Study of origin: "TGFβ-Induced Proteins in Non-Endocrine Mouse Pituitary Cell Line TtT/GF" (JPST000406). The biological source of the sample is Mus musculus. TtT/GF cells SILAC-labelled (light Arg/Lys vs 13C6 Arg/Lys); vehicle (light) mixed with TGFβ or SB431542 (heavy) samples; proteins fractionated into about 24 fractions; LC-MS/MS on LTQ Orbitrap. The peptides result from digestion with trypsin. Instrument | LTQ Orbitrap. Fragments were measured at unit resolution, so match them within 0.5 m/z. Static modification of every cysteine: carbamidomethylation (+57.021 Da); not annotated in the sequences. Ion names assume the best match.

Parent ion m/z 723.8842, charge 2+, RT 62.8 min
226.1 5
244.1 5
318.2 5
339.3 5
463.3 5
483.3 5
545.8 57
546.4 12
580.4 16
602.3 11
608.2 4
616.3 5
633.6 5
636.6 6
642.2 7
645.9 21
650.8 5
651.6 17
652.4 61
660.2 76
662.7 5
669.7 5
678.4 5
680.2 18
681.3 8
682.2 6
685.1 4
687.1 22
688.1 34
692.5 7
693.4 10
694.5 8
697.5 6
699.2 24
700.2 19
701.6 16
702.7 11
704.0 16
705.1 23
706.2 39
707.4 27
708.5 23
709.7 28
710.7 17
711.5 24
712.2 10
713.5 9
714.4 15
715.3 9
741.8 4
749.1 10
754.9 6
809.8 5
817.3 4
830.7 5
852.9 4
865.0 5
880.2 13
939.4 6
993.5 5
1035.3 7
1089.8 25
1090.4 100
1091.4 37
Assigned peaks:
b3-H2O+: 226.1
b3+: 244.1
b4-H2O+: 339.3
y4+: 483.3
y9++: 545.8
y10++: 602.3
y11++: 645.9
b7-H2O+: 680.2
b7-H2O+ isotope: 681.3
b8-H2O+: 817.3
y7+: 880.2
y8+: 993.5
b10+: 1035.3
y9+: 1090.4
y9+ isotope: 1091.4
First choice: GVSIPLMHEAMQK(+6.02), 0.99
PTMs: a heavy SILAC label on K13
Precursor error: +5.0 ppm
Protein match: GRB10-interacting GYF protein 2 (Gigyf2, Q6Y7W8)
Neutral mass: 1445.754 Da